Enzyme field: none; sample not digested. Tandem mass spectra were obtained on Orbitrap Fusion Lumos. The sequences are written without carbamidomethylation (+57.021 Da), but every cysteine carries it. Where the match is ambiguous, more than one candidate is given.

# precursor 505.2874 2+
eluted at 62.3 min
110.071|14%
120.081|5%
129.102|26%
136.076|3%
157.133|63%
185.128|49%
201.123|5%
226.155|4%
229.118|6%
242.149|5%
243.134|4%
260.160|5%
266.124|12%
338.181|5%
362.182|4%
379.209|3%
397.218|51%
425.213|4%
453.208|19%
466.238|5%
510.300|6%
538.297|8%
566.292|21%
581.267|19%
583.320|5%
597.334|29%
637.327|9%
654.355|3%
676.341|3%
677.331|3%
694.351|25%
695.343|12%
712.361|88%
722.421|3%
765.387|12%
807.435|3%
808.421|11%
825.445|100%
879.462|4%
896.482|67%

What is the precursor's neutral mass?
Evaluating 2 × (m/z − 1.00728) gives 1008.560 Da.

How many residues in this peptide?
It contains 9 residues.

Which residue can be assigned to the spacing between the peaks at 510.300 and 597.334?
Delta = 87.034; match: serine (S) (residue mass 87.032).

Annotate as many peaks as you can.
110.071 is immonium H, 157.133 is a2, 185.128 is b2, 201.123 is internal SI, 229.118 is internal ID, 242.149 is y2-H2O, 243.134 is y2-NH3, 260.160 is y2, 266.124 is internal HQ, 338.181 is internal SIH, 379.209 is y3-H2O, 397.218 is y3, 453.208 is internal DSIH, 466.238 is internal SIHQ, 510.300 is y4, 597.334 is y5, 694.351 is y6-H2O, 712.361 is y6, 807.435 is y7-H2O, 808.421 is y7-NH3, 825.445 is y7, 879.462 is y8-NH3, 896.482 is y8

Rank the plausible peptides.
LAIDSIHQL - confident

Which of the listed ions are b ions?
b2.

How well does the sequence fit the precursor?
Against the calculated m/z of 505.2875, the error is -0.1 ppm.

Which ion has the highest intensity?
At m/z 825.445 the ion is y7, which denotes the last 7 residues (IDSIHQL), charge 1+.

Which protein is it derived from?
Serine/threonine-protein kinase 38 (STK38, Q15208, Homo sapiens), residues 198 to 206 (not unique: other genes encoding it, 1).